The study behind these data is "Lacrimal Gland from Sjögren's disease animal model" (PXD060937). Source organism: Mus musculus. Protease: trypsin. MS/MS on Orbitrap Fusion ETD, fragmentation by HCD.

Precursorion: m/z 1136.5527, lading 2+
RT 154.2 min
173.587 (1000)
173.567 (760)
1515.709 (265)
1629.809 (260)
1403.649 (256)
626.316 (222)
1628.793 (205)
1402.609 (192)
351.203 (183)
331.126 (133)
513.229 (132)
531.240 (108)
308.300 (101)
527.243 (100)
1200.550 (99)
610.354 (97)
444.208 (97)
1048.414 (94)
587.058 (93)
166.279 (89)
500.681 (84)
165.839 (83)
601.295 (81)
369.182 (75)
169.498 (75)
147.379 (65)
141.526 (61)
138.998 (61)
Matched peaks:
* 351.203 = y_3 +FGK
* 1200.550 = y_10
* 1402.609 = y_12 +SD
* 1515.709 = y_13 +I
* 1628.793 = y_14 +I
* 331.126 = b_4
* 531.240 = b_6 +VT
* 513.229 = b_6-H2O
* 626.316 = b_7-H2O
* 1629.809 = y_14 isotope
Assignment: GSADVTIIISDEDFMEVVFGK [high, 90%]
Modified residues: none
Chemical formula: C101H158N22O35S
Theoretical neutral mass: 2271.0981 Da
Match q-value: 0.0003
Order not fixed by the main ion series: G1-D4, V5-T6, S10-D11, E12-V18, F19-K21